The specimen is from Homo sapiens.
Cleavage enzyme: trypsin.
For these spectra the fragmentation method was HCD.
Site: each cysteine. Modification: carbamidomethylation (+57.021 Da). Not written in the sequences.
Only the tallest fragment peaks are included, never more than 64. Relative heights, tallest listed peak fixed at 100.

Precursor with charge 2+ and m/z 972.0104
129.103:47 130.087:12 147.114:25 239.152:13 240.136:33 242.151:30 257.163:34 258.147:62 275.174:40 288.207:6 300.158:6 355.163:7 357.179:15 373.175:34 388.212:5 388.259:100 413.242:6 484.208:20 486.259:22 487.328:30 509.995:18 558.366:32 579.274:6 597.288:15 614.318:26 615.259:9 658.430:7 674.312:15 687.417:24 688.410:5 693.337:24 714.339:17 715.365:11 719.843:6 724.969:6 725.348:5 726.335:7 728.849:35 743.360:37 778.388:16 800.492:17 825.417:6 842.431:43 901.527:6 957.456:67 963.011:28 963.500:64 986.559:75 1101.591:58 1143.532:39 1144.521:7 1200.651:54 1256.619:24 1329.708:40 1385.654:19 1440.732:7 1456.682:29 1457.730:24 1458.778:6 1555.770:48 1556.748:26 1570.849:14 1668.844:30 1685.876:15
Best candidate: KEDLQEVDGEIEAVLQK 0.99
PTMs: none
Chemical formula: C83H139N21O32
Explained intensity: 88%
Backbone bonds with an ion: 14 of 16
Taxon: Homo sapiens
Order not fixed by the main ion series: K1-E2, G9-E10
What each peak is: y1-H2O+ (129.103), y1-NH3+ (130.087), y1+ (147.114), b2-H2O+ (240.136), internal LQ (242.151), y2-H2O+ (257.163), b2+ (258.147), y2+ (275.174), internal GEI (300.158), b3-H2O+ (355.163), internal DLQ (357.179), b3+ (373.175), y3+ (388.259), internal IEAV (413.242), b4+ (486.259), y4+ (487.328), y5+ (558.366), b5-NH3+ (597.288), b5+ (614.318), y6+ (687.417), b12++ (693.337), a6+ (715.365), b13-H2O++ (719.843), b6-H2O+ (725.348), b6-NH3+ (726.335), b13++ (728.849), b6+ (743.360), b14++ (778.388), y7+ (800.492), b7-NH3+ (825.417), b7+ (842.431), b8+ (957.456), prec-H2O++ (963.011), prec-NH3++ (963.500), y9+ (986.559), y10+ (1101.591), b10+ (1143.532), y11+ (1200.651), b11+ (1256.619), y12+ (1329.708), b12+ (1385.654), y13-NH3+ (1440.732), b13+ (1456.682), b14+ (1555.770), y14+ (1570.849), b15+ (1668.844), y15+ (1685.876)